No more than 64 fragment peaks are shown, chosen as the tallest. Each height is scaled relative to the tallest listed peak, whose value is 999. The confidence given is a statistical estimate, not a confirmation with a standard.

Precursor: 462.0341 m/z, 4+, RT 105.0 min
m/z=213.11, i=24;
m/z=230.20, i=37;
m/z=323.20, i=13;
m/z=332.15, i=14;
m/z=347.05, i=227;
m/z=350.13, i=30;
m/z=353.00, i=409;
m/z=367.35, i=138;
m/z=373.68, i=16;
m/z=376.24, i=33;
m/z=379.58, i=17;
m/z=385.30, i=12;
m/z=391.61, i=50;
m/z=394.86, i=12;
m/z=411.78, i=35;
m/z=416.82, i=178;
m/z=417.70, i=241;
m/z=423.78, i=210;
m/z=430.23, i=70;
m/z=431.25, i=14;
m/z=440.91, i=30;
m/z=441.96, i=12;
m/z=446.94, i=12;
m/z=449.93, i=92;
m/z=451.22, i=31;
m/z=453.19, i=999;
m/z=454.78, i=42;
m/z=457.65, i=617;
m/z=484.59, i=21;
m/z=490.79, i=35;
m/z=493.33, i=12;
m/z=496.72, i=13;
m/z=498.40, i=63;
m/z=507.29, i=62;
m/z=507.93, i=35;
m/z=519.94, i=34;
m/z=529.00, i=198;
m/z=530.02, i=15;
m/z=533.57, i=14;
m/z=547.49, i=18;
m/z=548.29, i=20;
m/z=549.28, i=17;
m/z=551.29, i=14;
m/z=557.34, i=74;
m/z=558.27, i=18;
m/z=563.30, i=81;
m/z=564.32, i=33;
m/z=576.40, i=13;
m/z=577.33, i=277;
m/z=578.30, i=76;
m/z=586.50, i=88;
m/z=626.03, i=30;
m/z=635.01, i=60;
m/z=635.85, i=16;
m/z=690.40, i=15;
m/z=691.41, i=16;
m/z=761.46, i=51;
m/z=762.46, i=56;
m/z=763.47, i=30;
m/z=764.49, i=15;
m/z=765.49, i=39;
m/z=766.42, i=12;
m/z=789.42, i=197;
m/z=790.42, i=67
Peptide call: [+229.1629]-SLFPDHSVK[+229.1629]K[+229.1629]
Assignment confidence: confident
Mods: a TMT 6/10/11-plex tag on the N-terminus, a TMT 6/10/11-plex tag on K9 and a TMT 6/10/11-plex tag on K10
Matched intensity: 54%
Backbone bonds with an ion: 7 of 9
Protein's organism: Rattus norvegicus
Observed mass: 1844.107 Da
Termini: one end was not made by the enzyme
Peaks accounted for:
y1+ 376.24
y2++ 367.35
y3++ 416.82
y5++ 529.00
y5+++ 353.00
y6++ 586.50
y7++ 635.01
y7+++ 423.78
b2+ 430.23
b3+ 577.33
b5+ 789.42
b7++ 507.29
y5-H2O+++ 347.05
precursor-H2O++++ 457.65
b2+ isotope 431.25
b3+ isotope 578.30
b5+ isotope 790.42

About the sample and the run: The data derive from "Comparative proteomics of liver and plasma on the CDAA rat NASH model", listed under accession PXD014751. Biological source: Rattus norvegicus. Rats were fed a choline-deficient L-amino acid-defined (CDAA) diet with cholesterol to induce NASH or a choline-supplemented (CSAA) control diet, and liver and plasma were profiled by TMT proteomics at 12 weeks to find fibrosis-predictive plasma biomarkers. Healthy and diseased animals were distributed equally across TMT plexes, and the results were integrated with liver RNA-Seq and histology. Conditions of this sample: strain: Han Wistar (RjHan:WI); time: 12 weeks on diet; diet: CDAA and CSAA animals mixed in one TMT plex. enzyme=trypsin. Note that the data were acquired on Orbitrap Fusion Lumos with CID fragmentation. The fragment scans are low resolution (about ±0.5 m/z).